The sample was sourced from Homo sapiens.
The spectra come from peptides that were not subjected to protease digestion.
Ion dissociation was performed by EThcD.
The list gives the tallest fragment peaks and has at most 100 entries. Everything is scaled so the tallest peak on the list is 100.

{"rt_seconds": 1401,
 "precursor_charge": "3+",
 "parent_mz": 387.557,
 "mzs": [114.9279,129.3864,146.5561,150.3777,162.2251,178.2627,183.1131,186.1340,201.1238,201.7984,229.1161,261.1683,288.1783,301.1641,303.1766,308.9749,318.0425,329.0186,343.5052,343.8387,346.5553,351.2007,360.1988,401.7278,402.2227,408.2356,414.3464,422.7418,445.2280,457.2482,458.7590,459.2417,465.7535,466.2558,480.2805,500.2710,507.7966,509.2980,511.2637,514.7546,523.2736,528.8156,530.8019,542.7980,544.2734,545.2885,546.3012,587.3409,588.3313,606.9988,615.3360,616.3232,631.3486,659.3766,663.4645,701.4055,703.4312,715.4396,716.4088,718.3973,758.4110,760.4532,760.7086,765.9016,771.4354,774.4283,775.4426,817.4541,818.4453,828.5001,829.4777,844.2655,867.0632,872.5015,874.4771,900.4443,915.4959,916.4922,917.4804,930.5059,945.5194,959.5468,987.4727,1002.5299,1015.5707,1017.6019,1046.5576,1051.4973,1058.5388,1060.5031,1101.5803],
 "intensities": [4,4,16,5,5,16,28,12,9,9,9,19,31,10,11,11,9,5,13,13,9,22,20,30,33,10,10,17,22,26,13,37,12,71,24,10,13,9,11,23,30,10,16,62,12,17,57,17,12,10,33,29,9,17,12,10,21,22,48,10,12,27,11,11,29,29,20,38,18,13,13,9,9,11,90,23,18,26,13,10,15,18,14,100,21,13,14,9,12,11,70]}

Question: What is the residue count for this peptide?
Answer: Length: 10 residues.

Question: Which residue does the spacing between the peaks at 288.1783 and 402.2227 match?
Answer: The spacing of 114.0444 matches asparagine (N), whose residue mass is 114.0429.

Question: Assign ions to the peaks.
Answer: [(201.12, "y2-18"), (288.18, "c2"), (402.22, "c3"), (459.24, "c4"), (480.28, "c8^2"), (530.80, "c9^2"), (587.34, "c5"), (703.43, "z6"), (715.44, "c6"), (760.45, "z7"), (828.50, "c7"), (872.50, "y8-18"), (874.48, "z8"), (959.55, "c8")]

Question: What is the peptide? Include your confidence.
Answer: RNNGKKLMTV
Estimated confidence: firm, 99%

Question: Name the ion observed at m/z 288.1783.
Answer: The peak at m/z 288.1783 is assigned to c2, which represents the first 2 residues (RN), charge 1+.